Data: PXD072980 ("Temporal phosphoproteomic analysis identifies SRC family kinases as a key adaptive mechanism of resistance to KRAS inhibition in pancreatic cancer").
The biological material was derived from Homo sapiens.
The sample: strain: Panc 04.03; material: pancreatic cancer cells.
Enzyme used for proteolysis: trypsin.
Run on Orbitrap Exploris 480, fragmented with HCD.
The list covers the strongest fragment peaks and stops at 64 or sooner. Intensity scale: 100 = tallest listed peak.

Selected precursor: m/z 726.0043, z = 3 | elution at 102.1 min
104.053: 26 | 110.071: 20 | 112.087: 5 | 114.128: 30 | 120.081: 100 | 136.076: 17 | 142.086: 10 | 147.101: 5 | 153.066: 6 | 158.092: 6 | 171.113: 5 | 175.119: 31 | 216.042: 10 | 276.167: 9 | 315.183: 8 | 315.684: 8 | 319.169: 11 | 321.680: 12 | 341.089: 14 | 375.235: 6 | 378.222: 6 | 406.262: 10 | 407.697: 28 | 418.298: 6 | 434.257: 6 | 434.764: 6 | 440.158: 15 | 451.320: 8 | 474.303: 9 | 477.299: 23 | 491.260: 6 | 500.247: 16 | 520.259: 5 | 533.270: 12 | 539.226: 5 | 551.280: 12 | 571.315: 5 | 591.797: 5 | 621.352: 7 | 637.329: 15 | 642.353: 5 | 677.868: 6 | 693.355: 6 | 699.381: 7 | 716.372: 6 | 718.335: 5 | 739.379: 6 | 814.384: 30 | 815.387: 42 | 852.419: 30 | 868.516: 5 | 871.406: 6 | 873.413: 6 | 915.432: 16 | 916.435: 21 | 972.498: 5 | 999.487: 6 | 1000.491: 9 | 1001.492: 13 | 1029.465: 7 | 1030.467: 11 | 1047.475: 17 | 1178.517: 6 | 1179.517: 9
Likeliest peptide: (+304.21)-TAC(+57.02)TNFMMTPY(+79.97)VVTR
Chance of being right: 99%
Modifications: a TMTpro tag on the N-terminus, carbamidomethylation on C3 and phosphorylation on Y11 | Chemical formula: C85[13C]7H148N21[15N]2O29PS3 | Precursor mass error: +1.0 ppm | Bond coverage: 11 of 14 | Protein match: Mitogen-activated protein kinase 9 (MAPK9, P45984) | Organism: Homo sapiens
Peak identities: 175.119 y(1) +R, 276.167 y(2) +T, 375.235 y(3) +V, 474.303 y(4) +V, 814.384 y(6) +PY(+79.97), 407.697 y(6)++, 915.432 y(7) +T, 406.262 b(1) +(+304.21)-T, 477.299 b(2) +A, 637.329 b(3) +C(+57.02), 852.419 b(5) +TN, 999.487 b(6) +F, 158.092 y(1)-NH3, 341.089 int. PY(+79.97), 440.158 int. PY(+79.97)V, 539.226 int. PY(+79.97)VV, 104.053 imm M, 112.087 imm R-NH3, 120.081 imm F, 136.076 imm Y, 216.042 imm Y(ph)